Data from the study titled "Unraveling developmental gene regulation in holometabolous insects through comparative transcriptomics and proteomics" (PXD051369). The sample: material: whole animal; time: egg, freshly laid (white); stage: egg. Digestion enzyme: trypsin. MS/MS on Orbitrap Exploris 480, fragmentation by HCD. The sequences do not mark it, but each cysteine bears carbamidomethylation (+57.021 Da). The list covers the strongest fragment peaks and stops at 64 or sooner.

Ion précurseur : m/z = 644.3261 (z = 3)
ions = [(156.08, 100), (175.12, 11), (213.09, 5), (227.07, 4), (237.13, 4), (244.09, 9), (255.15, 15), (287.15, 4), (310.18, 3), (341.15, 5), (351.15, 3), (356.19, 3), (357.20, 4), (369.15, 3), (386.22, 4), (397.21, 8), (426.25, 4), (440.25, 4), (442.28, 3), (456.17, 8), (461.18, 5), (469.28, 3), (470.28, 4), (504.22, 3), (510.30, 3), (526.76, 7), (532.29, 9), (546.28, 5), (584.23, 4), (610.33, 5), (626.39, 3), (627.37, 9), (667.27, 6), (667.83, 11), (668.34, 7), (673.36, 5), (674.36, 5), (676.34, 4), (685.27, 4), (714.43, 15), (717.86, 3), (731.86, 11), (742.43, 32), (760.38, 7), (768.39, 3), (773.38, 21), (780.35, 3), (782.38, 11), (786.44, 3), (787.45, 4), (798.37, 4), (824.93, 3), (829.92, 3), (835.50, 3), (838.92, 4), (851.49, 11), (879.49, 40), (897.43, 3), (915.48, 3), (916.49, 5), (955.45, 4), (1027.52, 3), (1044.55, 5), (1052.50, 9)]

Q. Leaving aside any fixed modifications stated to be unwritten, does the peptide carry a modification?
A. Nope.

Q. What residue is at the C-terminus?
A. Histidine, written H.

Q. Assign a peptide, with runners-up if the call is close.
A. FRVEPLHPDQDQTLVH - good, 90%

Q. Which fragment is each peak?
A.
m/z 156.08: y1
m/z 213.09: internal PD
m/z 237.13: y2-H2O
m/z 244.09: internal DQ
m/z 255.15: y2
m/z 287.15: b2-NH3
m/z 341.15: internal PDQ
m/z 386.22: b3-NH3
m/z 440.25: b7 2+
m/z 456.17: internal PDQD
m/z 469.28: y4
m/z 526.76: y9 2+
m/z 532.29: b4
m/z 546.28: b9 2+
m/z 584.23: internal PDQDQ
m/z 667.83: b11 2+
m/z 714.43: a6
m/z 731.86: b12 2+
m/z 742.43: b6
m/z 773.38: b13-H2O 2+
m/z 782.38: b13 2+
m/z 829.92: b14-H2O 2+
m/z 838.92: b14 2+
m/z 851.49: a7
m/z 879.49: b7
m/z 955.45: y8
m/z 1052.50: y9